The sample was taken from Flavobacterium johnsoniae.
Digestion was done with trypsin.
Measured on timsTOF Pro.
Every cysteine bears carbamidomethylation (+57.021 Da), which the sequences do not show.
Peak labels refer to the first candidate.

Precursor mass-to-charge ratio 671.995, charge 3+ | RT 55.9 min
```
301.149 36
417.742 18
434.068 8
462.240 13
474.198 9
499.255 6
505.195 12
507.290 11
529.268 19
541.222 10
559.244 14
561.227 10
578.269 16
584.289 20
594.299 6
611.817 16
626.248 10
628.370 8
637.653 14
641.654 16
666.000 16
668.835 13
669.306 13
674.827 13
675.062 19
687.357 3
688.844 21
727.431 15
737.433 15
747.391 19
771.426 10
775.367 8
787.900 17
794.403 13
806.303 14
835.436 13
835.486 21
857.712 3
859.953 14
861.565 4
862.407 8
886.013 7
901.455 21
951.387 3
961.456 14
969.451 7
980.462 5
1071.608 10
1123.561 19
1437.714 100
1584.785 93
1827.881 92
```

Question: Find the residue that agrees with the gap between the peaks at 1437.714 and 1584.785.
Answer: Spacing 147.071 -> phenylalanine (F), residue mass 147.068.

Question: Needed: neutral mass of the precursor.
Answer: Mass (neutral) 2012.963 Da, computed as (m/z − 1.00728) × 3.

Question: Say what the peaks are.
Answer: y6 = 737.433 | y7++ = 417.742 | y9 = 1123.561 | y10++ = 611.817 | y11++ = 668.835 | y12 = 1437.714 | y13 = 1584.785 | y15 = 1827.881 | b3 = 301.149 | b5-H2O = 559.244 | parent-H2O+++ = 666.000

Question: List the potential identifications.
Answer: SVNEFTNVCEPLKGYTR
Posterior probability: 99%

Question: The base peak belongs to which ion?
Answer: The signal at m/z 1437.714 corresponds to y12, namely the last 12 residues (TNVCEPLKGYTR), charge 1+.